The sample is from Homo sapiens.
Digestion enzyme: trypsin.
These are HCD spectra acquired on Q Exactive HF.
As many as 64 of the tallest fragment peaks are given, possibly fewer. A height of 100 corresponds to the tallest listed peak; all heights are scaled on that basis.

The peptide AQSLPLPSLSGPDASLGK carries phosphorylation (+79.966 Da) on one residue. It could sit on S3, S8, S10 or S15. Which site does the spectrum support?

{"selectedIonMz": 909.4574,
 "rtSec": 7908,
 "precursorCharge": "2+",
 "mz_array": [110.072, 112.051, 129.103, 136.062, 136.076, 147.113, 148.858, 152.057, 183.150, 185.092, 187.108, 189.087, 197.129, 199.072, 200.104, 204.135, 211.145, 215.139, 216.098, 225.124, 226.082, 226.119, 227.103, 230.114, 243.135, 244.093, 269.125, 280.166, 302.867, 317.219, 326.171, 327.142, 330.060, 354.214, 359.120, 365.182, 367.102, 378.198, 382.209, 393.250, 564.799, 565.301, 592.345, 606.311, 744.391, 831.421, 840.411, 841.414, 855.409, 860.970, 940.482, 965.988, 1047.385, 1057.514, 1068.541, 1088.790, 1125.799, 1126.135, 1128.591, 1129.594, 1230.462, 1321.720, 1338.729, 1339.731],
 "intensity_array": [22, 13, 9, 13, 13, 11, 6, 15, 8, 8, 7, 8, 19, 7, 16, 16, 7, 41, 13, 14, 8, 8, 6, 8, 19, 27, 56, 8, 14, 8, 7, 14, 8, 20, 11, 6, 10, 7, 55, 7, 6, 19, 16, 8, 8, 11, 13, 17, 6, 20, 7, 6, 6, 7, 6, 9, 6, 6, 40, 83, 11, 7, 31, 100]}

There is a fit between b(3) at 367.102, y(12) at 1128.591 and y(14) at 1338.729 and S3, and none between b(3) at 367.102, y(12) at 1128.591 and y(14) at 1338.729 and S8. S3, not S10, is consistent with y(9) at 831.421, y(12) at 1128.591 and y(14) at 1338.729. Judged by y(9) at 831.421, y(12) at 1128.591 and y(14) at 1338.729, the fit is to S3 and not to S15. The location is S3: AQS(+79.97)LPLPSLSGPDASLGK.

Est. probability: 0.99
Peak labels:
147.113  y(1)
204.135  y(2)
317.219  y(3)
744.391  y(8)
831.421  y(9)
1128.591  y(12)
564.799  y(12)^2+
1338.729  y(14)
200.104  b(2)
367.102  b(3)
129.103  y(1)-H2O
187.108  y(2)-NH3
269.125  b(3)-H3PO4
382.209  b(4)-H3PO4
592.345  b(6)-H3PO4